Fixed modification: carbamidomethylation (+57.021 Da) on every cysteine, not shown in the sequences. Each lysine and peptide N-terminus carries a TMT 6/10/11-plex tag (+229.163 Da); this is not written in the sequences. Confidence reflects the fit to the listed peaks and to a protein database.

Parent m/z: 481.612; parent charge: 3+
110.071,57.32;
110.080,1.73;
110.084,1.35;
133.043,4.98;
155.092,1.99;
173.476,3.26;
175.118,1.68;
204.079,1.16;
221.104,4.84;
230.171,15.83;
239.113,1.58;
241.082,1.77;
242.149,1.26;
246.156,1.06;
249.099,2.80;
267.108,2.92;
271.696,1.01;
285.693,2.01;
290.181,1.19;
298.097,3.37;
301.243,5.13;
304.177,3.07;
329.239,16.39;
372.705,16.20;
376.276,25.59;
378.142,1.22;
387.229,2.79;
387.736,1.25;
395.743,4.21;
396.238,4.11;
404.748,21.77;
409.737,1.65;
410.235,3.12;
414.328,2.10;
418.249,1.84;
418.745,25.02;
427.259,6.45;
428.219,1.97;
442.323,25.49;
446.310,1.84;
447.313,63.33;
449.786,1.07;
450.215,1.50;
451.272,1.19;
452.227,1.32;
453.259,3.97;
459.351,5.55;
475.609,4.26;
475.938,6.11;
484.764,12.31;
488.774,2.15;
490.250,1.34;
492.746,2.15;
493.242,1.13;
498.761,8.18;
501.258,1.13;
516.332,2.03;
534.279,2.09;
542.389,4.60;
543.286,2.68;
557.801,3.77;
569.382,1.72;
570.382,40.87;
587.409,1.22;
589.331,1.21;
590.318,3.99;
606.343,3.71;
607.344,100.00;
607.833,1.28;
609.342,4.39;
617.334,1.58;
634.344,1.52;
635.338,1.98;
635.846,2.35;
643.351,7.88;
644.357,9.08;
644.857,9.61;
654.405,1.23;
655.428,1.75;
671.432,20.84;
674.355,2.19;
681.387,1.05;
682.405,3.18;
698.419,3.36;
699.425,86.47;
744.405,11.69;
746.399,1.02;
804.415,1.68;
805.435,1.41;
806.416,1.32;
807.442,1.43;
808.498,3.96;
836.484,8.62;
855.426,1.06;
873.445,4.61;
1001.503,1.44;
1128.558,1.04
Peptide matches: {"VIQEHCAK": 0.99}
Molecular formula: C57[13C]8H109N15[15N]2O17S
Calculated mass: 1441.8117 Da
Measured neutral mass: 1441.814 Da
Order not shown by the fragments: none
Ion assignments: 376.276 is y1; 447.313 is y2; 607.344 is y3; 304.177 is y3^2; 744.405 is y4; 372.705 is y4^2; 873.445 is y5; 1001.503 is y6; 501.258 is y6^2; 557.801 is y7^2; 329.239 is b1; 442.323 is b2; 570.382 is b3; 699.425 is b4; 836.484 is b5; 418.745 is b5^2; 498.761 is b6^2; 534.279 is b7^2; 589.331 is y3-H2O; 590.318 is y3-NH3; 428.219 is y5-H2O^2; 492.746 is y6-NH3^2; 682.405 is b4-NH3; 409.737 is b5-H2O^2; 410.235 is b5-NH3^2; 490.250 is b6-NH3^2; 301.243 is a1; 414.328 is a2; 542.389 is a3; 671.432 is a4; 475.609 is p-H2O^3; 475.938 is p-NH3^3; 239.113 is internal EH-CO; 242.149 is internal IQ; 249.099 is internal EH-H2O; 267.108 is internal EH; 298.097 is internal HC; 110.071 is imm(H); 133.043 is imm(C(cam)); 230.171 is intact tag

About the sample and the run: Derived from Chlamydomonas reinhardtii. Cells grown in TAP or nitrogen-free TAP under continuous light at 25 °C; extracellular vesicles isolated from culture medium and proteins analysed by LC-MS/MS on an Orbitrap Fusion. Recorded for this sample: material: extracellular vesicles from culture medium. The proteins underwent trypsin digestion. Run on Orbitrap Fusion, fragmented with HCD.